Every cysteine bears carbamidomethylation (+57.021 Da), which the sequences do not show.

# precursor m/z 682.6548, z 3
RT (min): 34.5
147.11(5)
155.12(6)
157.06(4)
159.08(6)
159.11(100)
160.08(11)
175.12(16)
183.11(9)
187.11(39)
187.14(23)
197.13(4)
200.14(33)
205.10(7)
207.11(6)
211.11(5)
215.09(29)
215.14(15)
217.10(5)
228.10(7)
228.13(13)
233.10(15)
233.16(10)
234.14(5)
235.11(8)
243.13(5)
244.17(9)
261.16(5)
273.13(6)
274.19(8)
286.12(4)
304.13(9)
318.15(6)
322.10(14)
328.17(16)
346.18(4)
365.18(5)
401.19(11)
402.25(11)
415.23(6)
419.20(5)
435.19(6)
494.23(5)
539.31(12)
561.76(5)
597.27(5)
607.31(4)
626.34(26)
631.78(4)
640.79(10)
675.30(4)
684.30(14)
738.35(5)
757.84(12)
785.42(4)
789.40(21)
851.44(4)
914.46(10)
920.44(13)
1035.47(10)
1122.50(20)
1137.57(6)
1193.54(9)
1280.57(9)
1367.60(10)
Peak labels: 159.08 = internal SA | 159.11 = a2 | 175.12 = y1 | 187.11 = b2 | 187.14 = internal TL-CO | 197.13 = internal TL-H2O | 200.14 = internal QV-CO | 205.10 = internal MT-CO | 207.11 = internal FS-CO | 215.09 = internal MT-H2O | 215.14 = internal TL | 217.10 = internal FS-H2O | 228.13 = internal QV | 233.10 = internal MT | 233.16 = internal LF-CO | 235.11 = internal FS | 261.16 = internal LF | 274.19 = y2 | 318.15 = b3 | 328.17 = internal MTL-H2O | 346.18 = internal MTL | 401.19 = b4-H2O | 402.25 = y3 | 419.20 = b4 | 539.31 = y4 | 561.76 = y9²⁺ | 597.27 = y10²⁺ | 626.34 = y5 | 631.78 = y11-H2O²⁺ | 640.79 = y11²⁺ | 675.30 = y12-H2O²⁺ | 684.30 = y12²⁺ | 757.84 = y13²⁺ | 789.40 = y6 | 920.44 = y7 | 1035.47 = y8 | 1122.50 = y9 | 1193.54 = y10 | 1280.57 = y11 | 1367.60 = y12
Proposed peptides:
  SVMTLFSSASDMYSHQVR, almost certain, 99%
Matched intensity: 79% | Cleavages seen: 16 of 17 | Protein match: Stringent starvation protein A (sspA, A0A191W623) | Protein's organism: Vibrio anguillarum | Precursor neutral mass: 2044.943 Da | Stretches of unproven order: S1-V2

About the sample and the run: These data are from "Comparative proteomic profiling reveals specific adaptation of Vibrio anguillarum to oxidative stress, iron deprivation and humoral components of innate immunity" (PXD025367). The sample is from Vibrio anguillarum. Enzymatic digestion was performed using trypsin. Instrument: Q Exactive (fragmentation by HCD).